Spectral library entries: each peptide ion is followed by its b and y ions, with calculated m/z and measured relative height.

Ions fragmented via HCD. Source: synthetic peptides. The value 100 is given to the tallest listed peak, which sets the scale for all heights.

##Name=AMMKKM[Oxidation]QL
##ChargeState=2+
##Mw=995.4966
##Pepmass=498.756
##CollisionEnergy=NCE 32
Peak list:
132.102(9) [y1+]; 203.085(92) [b2+]; 332.197(8) [y5++]; 334.125(6) [b3+]; 369.179(3) [b6++];
397.717(40) [y6++]; 407.196(20) [y3+]; 433.208(6) [b7++]; 462.220(3) [b4+]; 463.237(49) [y7++];
535.291(46) [y4+]; 590.315(11) [b5+]; 663.386(48) [y5+]; 737.351(9) [b6+]; 794.426(100) [y6+];
925.467(10) [y7+]
END

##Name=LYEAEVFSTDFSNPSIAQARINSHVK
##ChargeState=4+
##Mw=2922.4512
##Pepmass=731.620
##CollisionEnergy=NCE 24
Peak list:
147.113(12) [y1+]; 277.155(18) [b2+]; 406.197(7) [b3+]; 474.272(15) [y13+++]; 477.234(7) [b4+];
562.320(6) [y10++]; 606.277(9) [b5+]; 662.378(8) [y12++]; 705.345(27) [b6+]; 710.905(100) [y13++];
740.378(11) [y20+++]; 767.926(25) [y14++]; 811.442(34) [y15++]; 852.414(13) [b7+]; 884.976(26) [y16++];
942.490(26) [y17++]; 993.014(14) [y18++]; 1036.530(15) [y19++]; 1155.520(7) [b10+]
END

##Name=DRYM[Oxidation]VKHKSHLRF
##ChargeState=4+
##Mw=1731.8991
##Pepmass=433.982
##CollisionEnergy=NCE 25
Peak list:
166.086(5) [y1+]; 272.135(8) [b2+]; 286.669(40) [y4++]; 291.621(8) [b4++]; 308.844(18) [y7+++];
322.187(8) [y2+]; 330.185(30) [y5++]; 351.542(8) [y8+++]; 358.855(26) [b8+++]; 384.565(4) [y9+++];
387.866(26) [b9+++]; 394.232(20) [y6++]; 433.552(37) [b10+++]; 435.199(21) [b3+]; 435.271(40) [y3+];
462.762(100) [y7++]; 473.732(4) [b7++]; 487.931(6) [y11+++]; 526.809(30) [y8++]; 537.779(22) [b8++];
572.330(30) [y4+]; 576.343(14) [y9++]; 582.234(13) [b4+]; 659.362(25) [y5+]; 681.302(15) [b5+];
787.457(11) [y6+]; 809.397(5) [b6+]
END

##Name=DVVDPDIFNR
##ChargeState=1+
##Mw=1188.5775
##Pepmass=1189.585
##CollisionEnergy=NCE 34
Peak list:
175.119(5) [y1+]; 215.103(2) [b2+]; 289.162(1) [y2+]; 314.171(1) [b3+]; 429.198(2) [b4+];
436.230(2) [y3+]; 526.251(1) [b5+]; 549.314(32) [y4+]; 641.278(1) [b6+]; 664.341(1) [y5+];
754.362(1) [b7+]; 761.394(100) [y6+]; 876.421(1) [y7+]; 901.430(1) [b8+]; 975.489(1) [y8+];
1074.558(4) [y9+]
END